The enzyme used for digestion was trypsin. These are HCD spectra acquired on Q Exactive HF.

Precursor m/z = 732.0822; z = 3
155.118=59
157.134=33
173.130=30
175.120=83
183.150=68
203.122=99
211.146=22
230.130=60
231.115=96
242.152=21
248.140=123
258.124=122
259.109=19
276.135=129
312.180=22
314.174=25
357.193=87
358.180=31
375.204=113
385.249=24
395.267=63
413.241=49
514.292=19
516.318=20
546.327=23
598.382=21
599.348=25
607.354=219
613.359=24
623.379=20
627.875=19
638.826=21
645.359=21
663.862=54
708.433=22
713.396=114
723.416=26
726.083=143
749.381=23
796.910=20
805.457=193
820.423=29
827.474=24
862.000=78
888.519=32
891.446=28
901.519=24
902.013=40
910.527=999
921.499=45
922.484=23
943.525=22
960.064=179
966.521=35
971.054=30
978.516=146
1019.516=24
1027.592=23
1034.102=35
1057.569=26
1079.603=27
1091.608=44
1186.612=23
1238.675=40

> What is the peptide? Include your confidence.
- QFVPIK(+56.03)VEQIEAGTPGRLR, probability 90%

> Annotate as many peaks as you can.
y16++ 910.527
y16+++ 607.354
y14++ 805.457
y17++ 960.064
parent-H2O+++ 726.083
b2 276.135
a2 248.140
b2-H2O 258.124
y13++ 713.396
b3 375.204
b3-H2O 357.193
y1 175.120
y15++ 862.000
internal PI-CO 183.150
internal PIK(+56.03) 395.267
y12++ 663.862
internal K(+56.03)VE 413.241
y16-NH3++ 902.013
b3-NH3 358.180
internal IEA 314.174
y16-H2O++ 901.519
internal PI 211.146
internal QI 242.152
y5 598.382
internal PIK(+56.03)VE 623.379
b2-NH3 259.109